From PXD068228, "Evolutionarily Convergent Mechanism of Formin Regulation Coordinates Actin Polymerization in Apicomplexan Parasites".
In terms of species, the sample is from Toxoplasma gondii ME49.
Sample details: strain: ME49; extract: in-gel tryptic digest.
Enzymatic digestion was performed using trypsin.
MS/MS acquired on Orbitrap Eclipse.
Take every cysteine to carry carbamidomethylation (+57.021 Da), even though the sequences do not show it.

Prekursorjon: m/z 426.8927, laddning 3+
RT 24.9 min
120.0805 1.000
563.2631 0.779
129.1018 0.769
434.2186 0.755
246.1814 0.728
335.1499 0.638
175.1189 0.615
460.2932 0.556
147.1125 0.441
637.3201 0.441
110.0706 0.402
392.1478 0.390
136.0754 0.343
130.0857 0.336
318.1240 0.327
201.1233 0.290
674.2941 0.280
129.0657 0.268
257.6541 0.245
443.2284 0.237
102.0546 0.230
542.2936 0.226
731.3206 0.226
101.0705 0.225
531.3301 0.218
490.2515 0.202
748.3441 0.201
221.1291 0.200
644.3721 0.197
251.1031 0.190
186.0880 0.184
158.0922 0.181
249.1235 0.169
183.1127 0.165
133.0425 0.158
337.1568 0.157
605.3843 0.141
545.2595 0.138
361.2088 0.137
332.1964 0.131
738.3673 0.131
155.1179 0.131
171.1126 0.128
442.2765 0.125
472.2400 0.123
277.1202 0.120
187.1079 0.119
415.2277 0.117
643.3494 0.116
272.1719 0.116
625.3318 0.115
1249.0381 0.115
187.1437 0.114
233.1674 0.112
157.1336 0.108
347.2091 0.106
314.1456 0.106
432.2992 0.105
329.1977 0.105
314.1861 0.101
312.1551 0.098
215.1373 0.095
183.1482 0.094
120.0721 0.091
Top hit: KAFLAGQEVCR
Confidence: confident
Mods: only the fixed ones; Formula: C55H91N17O16S; Error: +1.0 ppm; Bonds covered: 7 of 10; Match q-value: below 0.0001; From protein: Heat shock protein 101, putative (TGME49_257990, S8GLC5); Residues: 12-22; Protein's organism: Toxoplasma gondii; Neutral mass: 1277.656 Da
Identified fragments: {"175.1189": "y1", "335.1499": "y2", "434.2186": "y3", "563.2631": "y4", "748.3441": "y6", "347.2091": "b3", "460.2932": "b4", "531.3301": "b5", "158.0922": "y1-NH3", "318.1240": "y2-NH3", "674.2941": "y5-NH3", "337.1568": "y5-H2O(2+)", "731.3206": "y6-NH3", "183.1127": "b2-NH3", "329.1977": "b3-H2O", "257.6541": "b5-NH3(2+)", "432.2992": "a4", "129.0657": "internal AG", "186.0880": "internal GQ", "332.1964": "internal AFL", "101.0705": "imm(Q)", "102.0546": "imm(E)", "120.0805": "imm(F)", "133.0425": "imm(C(cam))"}